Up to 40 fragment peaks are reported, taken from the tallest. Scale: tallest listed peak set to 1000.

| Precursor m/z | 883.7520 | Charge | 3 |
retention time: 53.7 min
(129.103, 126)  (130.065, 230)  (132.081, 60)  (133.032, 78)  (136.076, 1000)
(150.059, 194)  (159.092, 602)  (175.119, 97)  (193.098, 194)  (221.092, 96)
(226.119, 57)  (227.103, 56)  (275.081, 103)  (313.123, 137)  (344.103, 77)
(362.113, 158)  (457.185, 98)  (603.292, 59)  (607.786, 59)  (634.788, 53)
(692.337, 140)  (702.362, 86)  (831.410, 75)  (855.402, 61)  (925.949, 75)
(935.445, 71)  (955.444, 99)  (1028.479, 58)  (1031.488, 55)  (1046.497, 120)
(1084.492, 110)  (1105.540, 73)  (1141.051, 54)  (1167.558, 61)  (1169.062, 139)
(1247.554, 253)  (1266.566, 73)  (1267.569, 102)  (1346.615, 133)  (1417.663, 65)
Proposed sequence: C(+57.02)NSIKVEGGTWAVYERPNFAGYM (0.99)
Chemical formula: C118H173N31O35S2
Calculated mass: 2648.2152 Da
Mass error: +7.2 ppm
Matched intensity: 74%
Backbone bonds with an ion: 15 of 22
Protein: Gamma-crystallin S (CRYGS, P22914)
Position in protein: 37-59
Measured neutral mass: 2648.234 Da
Specificity: one end was not made by the enzyme
Order not fixed by the main ion series: C1-N2, I4-K5, G8-T10, P17-N18, F19-G21
Explained peaks:
(129.103, 126)(unassigned)  (130.065, 230)(unassigned)  (132.081, 60)(unassigned)  (133.032, 78)(unassigned)  (136.076, 1000)(imm(Y))
(150.059, 194)(y1)  (159.092, 602)(imm(W))  (175.119, 97)(unassigned)  (193.098, 194)(internal GY-CO)  (221.092, 96)(internal GY)
(226.119, 57)(unassigned)  (227.103, 56)(unassigned)  (275.081, 103)(b2)  (313.123, 137)(y2)  (344.103, 77)(b3-H2O)
(362.113, 158)(b3)  (457.185, 98)(b4-H2O)  (603.292, 59)(b5)  (607.786, 59)(b11-H2O++)  (634.788, 53)(unassigned)
(692.337, 140)(unassigned)  (702.362, 86)(b6)  (831.410, 75)(b7)  (855.402, 61)(unassigned)  (925.949, 75)(b16++)
(935.445, 71)(unassigned)  (955.444, 99)(y8)  (1028.479, 58)(b10-H2O)  (1031.488, 55)(b18++)  (1046.497, 120)(b10)
(1084.492, 110)(y9)  (1105.540, 73)(unassigned)  (1141.051, 54)(unassigned)  (1167.558, 61)(unassigned)  (1169.062, 139)(b21++)
(1247.554, 253)(y10)  (1266.566, 73)(unassigned)  (1267.569, 102)(unassigned)  (1346.615, 133)(y11)  (1417.663, 65)(y12)

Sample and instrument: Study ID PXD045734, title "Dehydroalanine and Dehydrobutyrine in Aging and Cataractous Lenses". Species: Homo sapiens. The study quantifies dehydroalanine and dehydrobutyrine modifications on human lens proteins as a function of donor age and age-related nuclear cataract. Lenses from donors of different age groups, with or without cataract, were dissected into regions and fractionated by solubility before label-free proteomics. Experimental condition: material: lens fiber cells; extract: urea-insoluble fraction; lens region: inner nucleus. Digestion enzyme: trypsin. Fragmentation was carried out by HCD, with Q Exactive as the instrument.